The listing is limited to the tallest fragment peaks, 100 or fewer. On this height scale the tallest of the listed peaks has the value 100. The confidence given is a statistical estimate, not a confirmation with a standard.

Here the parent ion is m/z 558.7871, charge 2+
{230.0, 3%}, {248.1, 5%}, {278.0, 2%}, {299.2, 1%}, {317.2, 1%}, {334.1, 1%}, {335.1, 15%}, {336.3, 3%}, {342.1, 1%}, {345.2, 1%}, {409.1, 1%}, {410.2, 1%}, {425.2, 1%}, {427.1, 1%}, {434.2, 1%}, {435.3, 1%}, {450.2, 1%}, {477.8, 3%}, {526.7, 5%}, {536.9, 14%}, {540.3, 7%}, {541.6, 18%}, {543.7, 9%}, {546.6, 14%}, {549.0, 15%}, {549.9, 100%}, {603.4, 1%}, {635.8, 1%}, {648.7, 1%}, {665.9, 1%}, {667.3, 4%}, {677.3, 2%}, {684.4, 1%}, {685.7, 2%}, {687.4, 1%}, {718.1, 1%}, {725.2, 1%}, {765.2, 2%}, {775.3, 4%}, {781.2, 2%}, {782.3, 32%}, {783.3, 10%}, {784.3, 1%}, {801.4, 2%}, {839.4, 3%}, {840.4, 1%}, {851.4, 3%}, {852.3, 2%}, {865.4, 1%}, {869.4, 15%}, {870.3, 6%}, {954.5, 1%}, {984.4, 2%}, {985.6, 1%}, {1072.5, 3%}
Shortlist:
  R(+6.02)DNQFDSPK(+4.03) [99%]
Elemental formula: C40[13C]6H67[2H]4N15O17; Theoretical neutral mass: 1115.5605 Da; Precursor mass error: -0.7 ppm; Explained intensity: 60%; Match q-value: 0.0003; Taxon: Homo sapiens
Labelled peaks: [(248.1, "y_2"), (335.1, "y_3"), (839.4, "y_7"), (477.8, "y_8²⁺"), (667.3, "b_5"), (782.3, "b_6"), (869.4, "b_7"), (230.0, "y_2-H2O"), (765.2, "b_6-NH3"), (851.4, "b_7-H2O"), (549.9, "parent-H2O²⁺"), (783.3, "b_6 13C"), (840.4, "y_7 13C"), (870.3, "b_7 13C")]

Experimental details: In terms of species, the sample is from Homo sapiens. SILAC (light/medium/heavy) GFP-Trap IP, SDS-PAGE, ten gel slices, in-gel trypsin digestion, nanoLC on LTQ Orbitrap Elite, CID in ion trap. The sample: strain: Flp-In T-REx 293; material: cells; time: 3 h induction. Protease for the digest: trypsin. Spectrometer: LTQ Orbitrap Elite. Expect fragment mass errors of up to 0.5 m/z.